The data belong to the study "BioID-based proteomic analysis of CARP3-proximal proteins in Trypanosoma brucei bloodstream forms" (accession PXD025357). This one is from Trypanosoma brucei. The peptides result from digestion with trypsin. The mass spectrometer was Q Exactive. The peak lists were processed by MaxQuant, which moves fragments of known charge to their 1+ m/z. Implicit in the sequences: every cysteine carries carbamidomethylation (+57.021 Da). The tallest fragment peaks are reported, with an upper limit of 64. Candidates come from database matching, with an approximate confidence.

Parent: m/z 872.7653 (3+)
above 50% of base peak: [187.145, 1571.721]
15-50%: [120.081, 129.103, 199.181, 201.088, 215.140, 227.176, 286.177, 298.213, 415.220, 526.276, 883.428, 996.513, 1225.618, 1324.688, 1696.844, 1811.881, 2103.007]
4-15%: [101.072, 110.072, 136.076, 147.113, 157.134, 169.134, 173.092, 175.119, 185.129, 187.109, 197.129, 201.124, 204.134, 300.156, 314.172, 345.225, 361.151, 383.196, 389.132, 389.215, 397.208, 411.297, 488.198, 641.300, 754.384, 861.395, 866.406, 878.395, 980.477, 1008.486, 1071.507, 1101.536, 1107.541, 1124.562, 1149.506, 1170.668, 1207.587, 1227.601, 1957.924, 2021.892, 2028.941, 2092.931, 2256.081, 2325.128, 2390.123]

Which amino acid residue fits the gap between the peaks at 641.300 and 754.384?
The gap is 113.084, which matches leucine or isoleucine (L/I), residue mass 113.084.

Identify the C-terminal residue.
Residue: lysine (K).

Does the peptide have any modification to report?
Yep: deamidation on N9.

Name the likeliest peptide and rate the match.
TLAEVSGFN(+0.98)GTDVVTQLEIDHNAGK
Probability correct: 95%

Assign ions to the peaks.
ion	m/z
imm(Q)	101.07
imm(H)	110.07
imm(F)	120.08
y1-H2O	129.10
y1	147.11
internal LA-CO	157.13
internal AE-CO	173.09
internal LA	185.13
y2-NH3	187.11
a2	187.15
b2-H2O	197.13
internal AE	201.09
internal VT	201.12
y2	204.13
b2	215.14
b3	286.18
internal AEV	300.16
internal LAE	314.17
internal N(+0.98)GTD	389.13
y4	389.22
b4-H2O	397.21
b4	415.22
y5	526.28
y6	641.30
y7	754.38
y8-NH3	866.41
y8	883.43
y9	996.51
y19++	1008.49
y21++	1101.54
y10-NH3	1107.54
y10	1124.56
y11	1225.62
y12	1324.69
y16	1696.84
y17	1811.88
y20	2103.01

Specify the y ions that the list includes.
y1, y2, y4, y5, y6, y7, y8, y9, y10, y11, y12, y16, y17, y19, y20 and y21.

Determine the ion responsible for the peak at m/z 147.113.
That peak, m/z 147.113, is y1: the last residue (K), charge 1+.